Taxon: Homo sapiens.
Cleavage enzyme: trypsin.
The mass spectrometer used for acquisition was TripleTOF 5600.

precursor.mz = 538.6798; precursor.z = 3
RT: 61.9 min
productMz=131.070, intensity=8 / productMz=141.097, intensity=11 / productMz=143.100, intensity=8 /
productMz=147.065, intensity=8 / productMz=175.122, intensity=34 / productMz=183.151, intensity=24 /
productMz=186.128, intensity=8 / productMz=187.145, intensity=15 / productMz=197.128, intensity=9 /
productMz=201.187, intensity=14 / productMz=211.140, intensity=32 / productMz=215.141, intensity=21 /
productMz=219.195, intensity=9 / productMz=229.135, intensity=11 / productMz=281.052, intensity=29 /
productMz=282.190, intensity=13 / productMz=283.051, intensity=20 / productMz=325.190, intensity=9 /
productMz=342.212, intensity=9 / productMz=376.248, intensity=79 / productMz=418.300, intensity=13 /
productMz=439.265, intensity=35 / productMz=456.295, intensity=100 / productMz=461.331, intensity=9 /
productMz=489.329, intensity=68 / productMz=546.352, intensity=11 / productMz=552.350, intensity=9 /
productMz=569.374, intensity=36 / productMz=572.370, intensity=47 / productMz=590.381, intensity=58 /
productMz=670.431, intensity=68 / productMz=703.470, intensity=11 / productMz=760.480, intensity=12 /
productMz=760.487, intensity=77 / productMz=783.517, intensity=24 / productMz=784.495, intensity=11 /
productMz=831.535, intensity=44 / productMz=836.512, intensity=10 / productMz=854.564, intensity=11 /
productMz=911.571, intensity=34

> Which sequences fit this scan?
* (itraq8)-ALTLGALTLPLAR, probability 99%

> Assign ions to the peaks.
175.122: y1 | 187.145: int(LT-CO) | 197.128: int(LT-H2O) | 215.141: int(LT) | 342.212: y3-NH3 | 376.248: b1 | 439.265: y4-NH3 | 456.295: y4 | 461.331: a2 | 489.329: b2 | 552.350: y5-NH3 | 569.374: y5 | 572.370: b3-H2O | 590.381: b3 | 670.431: y6 | 703.470: b4 | 760.487: b5 | 783.517: y7 | 831.535: b6 | 911.571: y9

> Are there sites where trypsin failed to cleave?
None.

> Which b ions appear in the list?
b1, b2, b3, b4, b5 and b6.

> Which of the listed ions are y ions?
y1, y4, y5, y6, y7 and y9.

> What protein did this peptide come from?
Extended synaptotagmin-1 (ESYT1, Q9BSJ8), residues 551 to 563.